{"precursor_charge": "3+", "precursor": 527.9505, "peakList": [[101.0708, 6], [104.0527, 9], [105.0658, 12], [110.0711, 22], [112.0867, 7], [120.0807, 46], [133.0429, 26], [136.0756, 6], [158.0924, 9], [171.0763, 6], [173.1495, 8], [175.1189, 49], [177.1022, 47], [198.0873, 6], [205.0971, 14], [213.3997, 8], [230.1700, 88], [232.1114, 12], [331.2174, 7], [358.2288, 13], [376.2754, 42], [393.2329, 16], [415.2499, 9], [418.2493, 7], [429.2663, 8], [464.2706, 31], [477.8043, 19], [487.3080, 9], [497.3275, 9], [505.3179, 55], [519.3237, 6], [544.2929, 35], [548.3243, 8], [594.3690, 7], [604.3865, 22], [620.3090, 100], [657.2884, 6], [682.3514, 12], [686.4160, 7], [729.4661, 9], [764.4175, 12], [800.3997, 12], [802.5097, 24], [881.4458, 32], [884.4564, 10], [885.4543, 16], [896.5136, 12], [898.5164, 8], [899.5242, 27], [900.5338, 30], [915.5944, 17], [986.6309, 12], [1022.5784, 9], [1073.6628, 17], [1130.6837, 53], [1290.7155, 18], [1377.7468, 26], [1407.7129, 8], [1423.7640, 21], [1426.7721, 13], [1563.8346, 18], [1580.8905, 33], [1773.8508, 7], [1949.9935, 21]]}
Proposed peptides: {"GFSC(+57.02)GSAIVGGGK(+229.16)R": 0.99}
Elemental formula: C64[13C]4H113N20[15N]O20S | Theoretical neutral mass: 1580.8296 Da | Share of listed intensity explained: 37% | Cleavages seen: 8 of 13 | Species: Homo sapiens | Precursor neutral mass: 1580.830 Da
Peaks accounted for:
112.0867,immonium R-NH3
120.0807,immonium F
133.0429,immonium C(cam)
158.0924,y1-NH3
175.1189,y1
177.1022,a2
205.0971,b2
230.1700,cleaved tag
686.4160,y5-NH3
802.5097,y6
915.5944,y7
986.6309,y8
1073.6628,y9
1130.6837,y10
1290.7155,y11
1377.7468,y12
1407.7129,b13

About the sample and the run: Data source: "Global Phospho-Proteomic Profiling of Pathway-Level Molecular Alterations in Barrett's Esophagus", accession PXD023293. Sampled organism(s): Homo sapiens. The sample: material: esophageal biopsy; multiplexed: Barrett's esophagus, paired adjacent normal and non-Barrett's control biopsies. The digesting enzyme was trypsin. Recorded on Q Exactive HF-X. Fragments with a clear isotope pattern were recalculated as singly charged ions.